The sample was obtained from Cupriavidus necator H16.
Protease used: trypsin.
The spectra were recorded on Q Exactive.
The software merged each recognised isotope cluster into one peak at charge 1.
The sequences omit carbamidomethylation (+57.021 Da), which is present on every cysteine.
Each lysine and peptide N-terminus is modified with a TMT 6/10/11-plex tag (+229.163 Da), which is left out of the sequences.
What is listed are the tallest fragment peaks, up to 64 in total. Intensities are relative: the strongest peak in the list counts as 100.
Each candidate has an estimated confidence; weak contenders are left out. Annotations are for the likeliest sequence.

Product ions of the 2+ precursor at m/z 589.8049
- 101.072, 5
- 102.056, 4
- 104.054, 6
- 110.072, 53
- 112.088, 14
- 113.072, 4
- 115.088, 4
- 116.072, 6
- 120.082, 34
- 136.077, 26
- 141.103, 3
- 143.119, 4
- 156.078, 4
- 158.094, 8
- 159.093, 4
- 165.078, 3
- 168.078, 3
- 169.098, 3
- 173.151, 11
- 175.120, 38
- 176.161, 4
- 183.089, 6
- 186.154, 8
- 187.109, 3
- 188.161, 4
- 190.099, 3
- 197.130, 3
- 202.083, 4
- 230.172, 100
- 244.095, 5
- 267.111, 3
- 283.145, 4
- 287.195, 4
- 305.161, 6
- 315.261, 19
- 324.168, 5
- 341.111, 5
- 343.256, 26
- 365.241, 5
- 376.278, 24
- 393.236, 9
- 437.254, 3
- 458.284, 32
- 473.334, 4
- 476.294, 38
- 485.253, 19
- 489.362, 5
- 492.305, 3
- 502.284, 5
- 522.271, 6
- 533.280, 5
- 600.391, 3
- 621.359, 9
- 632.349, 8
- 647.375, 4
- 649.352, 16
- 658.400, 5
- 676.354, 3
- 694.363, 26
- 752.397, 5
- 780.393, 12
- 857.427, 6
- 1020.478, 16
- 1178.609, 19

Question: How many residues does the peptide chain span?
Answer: 7 amino acid residues.

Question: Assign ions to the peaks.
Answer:
175.120 → y1+
485.253 → y3+
393.236 → b1+
492.305 → b2+
694.363 → b4+
857.427 → b5+
158.094 → y1-NH3+
305.161 → y2-NH3+
676.354 → b4-H2O+
365.241 → a1+
1178.609 → prec+
112.088 → imm R-NH3
120.082 → imm F
136.077 → imm Y
230.172 → intact tag

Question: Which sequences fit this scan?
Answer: YVSDYFR, probability 0.98

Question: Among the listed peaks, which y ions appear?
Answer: y1 and y3.

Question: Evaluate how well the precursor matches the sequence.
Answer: The theoretical value, m/z 589.8058, yields a relative error of -1.5 ppm.